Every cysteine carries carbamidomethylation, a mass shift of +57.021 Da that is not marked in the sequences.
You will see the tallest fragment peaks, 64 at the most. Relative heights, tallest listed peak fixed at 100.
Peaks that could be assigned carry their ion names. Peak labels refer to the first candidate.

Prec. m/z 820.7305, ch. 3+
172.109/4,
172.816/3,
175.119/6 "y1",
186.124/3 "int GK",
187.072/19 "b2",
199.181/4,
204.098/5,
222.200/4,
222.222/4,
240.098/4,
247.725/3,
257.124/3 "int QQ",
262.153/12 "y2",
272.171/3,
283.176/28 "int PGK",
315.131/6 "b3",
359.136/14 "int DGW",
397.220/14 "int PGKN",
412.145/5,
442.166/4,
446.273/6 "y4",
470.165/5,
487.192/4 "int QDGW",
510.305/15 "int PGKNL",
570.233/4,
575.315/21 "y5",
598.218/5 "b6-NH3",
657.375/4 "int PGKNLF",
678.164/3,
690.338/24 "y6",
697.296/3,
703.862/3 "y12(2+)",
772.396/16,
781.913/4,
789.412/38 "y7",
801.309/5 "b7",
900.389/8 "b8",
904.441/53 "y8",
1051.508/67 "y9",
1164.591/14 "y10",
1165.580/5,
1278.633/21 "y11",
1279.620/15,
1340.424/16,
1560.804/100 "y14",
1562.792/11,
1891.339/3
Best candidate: DAQQDGWVPGKNLFDVDEAISR
P(correct): 0.99
Elemental formula: C107H162N30O37
Monoisotopic mass: 2459.1717 Da
Mass error: -0.8 ppm
Intensity explained: 79%
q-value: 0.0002
From protein: Ketol-acid reductoisomerase, mitochondrial (BJF96_g7234, A0A2J8BXJ1)
Position in protein: 123-144
Neutral mass: 2459.170 Da

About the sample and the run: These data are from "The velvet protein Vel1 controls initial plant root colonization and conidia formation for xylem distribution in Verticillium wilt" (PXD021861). Organism of origin: Verticillium dahliae JR2. Sample details: strain: JR2; material: mycelium; medium: potato dextrose medium; time: 72 h growth; extract: GFP-Trap affinity pull-down. Proteolytic enzyme: trypsin. Measured on Q Exactive HF. Processing: isotope clusters collapsed and converted to charge 1; other peaks left as measured.